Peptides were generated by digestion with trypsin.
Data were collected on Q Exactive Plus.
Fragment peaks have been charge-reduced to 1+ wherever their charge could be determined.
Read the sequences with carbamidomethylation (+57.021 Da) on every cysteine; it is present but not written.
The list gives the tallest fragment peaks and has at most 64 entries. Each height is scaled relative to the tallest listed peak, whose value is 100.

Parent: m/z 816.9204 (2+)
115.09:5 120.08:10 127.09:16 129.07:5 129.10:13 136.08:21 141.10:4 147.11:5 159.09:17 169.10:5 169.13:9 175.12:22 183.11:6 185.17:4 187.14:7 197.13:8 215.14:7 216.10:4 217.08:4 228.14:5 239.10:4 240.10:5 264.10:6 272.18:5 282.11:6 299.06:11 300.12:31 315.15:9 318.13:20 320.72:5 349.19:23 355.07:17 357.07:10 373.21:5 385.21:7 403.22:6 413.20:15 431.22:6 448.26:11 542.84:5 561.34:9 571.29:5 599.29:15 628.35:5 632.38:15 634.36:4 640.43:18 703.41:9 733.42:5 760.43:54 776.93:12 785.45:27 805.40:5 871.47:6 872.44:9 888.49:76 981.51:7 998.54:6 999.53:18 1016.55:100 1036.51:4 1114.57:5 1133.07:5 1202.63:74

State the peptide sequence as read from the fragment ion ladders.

The precursor has m/z 816.9204 and charge 2+, which gives a neutral mass of 1631.826 Da.

The y ions, taken from the C-terminus, build up from water plus a proton (19.018):
y1 175.12: +156.10 = R
y3 349.19: +174.07 = possibly S + S
y4 448.26: +99.07 = V
y5 561.34: +113.08 = L/I
y6 632.38: +71.04 = A
y7 703.41: +71.03 = A
y8 760.43: +57.02 = G
y9 888.49: +128.06 = Q
y10 1016.55: +128.06 = Q
y11 1202.63: +186.08 = W
MH+ - last y ion: 430.20 = residues left unassigned

The b ladder begins at 1.007 (a proton) and is read from the N-terminus:
b2 217.08: +216.07 = perhaps D + T, or E + S (order unknown)
b3 318.13: +101.05 = T
b4 431.22: +113.09 = L/I

What the steps support is {216.07}TLWQQGAALV{174.07}R; they leave the rest open. Read L as L or I.

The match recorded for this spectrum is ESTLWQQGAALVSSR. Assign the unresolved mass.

216.07 Da is ES, whose residues add up to 216.075.
174.07 Da is SS, whose residues add up to 174.064.
The whole peptide comes to 1631.827 Da, against 1631.826 measured.

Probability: 99%
Marked peaks: 129.07 GA internal, 159.09 imm W, 175.12 y1, 187.14 TL-28 internal, 197.13 TL-18 internal, 215.14 TL internal, 217.08 b2, 300.12 b3-18, 315.15 WQ internal, 318.13 b3, 349.19 y3, 403.22 a4, 413.20 b4-18, 431.22 b4, 448.26 y4, 561.34 y5, 599.29 b5-18, 632.38 y6, 703.41 y7, 760.43 y8, 871.47 y9-17, 888.49 y9, 998.54 y10-18, 999.53 y10-17, 1016.55 y10, 1202.63 y11